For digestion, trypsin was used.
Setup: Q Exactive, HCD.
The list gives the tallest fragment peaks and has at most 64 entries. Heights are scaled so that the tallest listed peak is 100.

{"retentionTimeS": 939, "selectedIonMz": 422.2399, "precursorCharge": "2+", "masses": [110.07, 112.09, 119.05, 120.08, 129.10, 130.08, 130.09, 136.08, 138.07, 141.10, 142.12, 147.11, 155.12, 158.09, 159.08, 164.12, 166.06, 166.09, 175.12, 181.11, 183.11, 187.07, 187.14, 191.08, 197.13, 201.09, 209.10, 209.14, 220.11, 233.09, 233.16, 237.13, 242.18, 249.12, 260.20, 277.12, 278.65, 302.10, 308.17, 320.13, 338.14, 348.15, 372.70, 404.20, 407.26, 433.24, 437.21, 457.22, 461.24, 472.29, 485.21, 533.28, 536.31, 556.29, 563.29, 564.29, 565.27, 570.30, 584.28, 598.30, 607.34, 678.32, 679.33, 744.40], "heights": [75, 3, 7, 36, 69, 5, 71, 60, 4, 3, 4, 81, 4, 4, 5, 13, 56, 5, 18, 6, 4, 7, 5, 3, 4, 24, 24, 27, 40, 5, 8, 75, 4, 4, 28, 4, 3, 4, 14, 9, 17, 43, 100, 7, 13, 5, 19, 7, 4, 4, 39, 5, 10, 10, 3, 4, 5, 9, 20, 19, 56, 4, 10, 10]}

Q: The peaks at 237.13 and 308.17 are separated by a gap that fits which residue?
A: The difference is 71.04, which corresponds to alanine (A), residue mass 71.04.

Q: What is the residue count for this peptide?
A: Peptide length = 7 residues.

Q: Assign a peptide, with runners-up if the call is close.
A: VHAEFIK, 0.99

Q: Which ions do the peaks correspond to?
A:
110.07	Imm-H
120.08	Imm-F
129.10	y1-H2O
130.09	y1-NH3
147.11	y1
181.11	internal HA-CO
201.09	internal AE
209.10	internal HA
209.14	a2
237.13	b2
242.18	y2-H2O
249.12	internal EF-CO
260.20	y2
277.12	internal EF
308.17	b3
320.13	internal HAE-H2O
338.14	internal HAE
348.15	internal AEF
372.70	y6++
407.26	y3
437.21	b4
461.24	internal AEFI
485.21	internal HAEF
536.31	y4
556.29	a5
584.28	b5
607.34	y5
744.40	y6

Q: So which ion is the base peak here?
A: You are looking at y6++ at m/z 372.70, which corresponds to the last 6 residues (HAEFIK), charge 2+.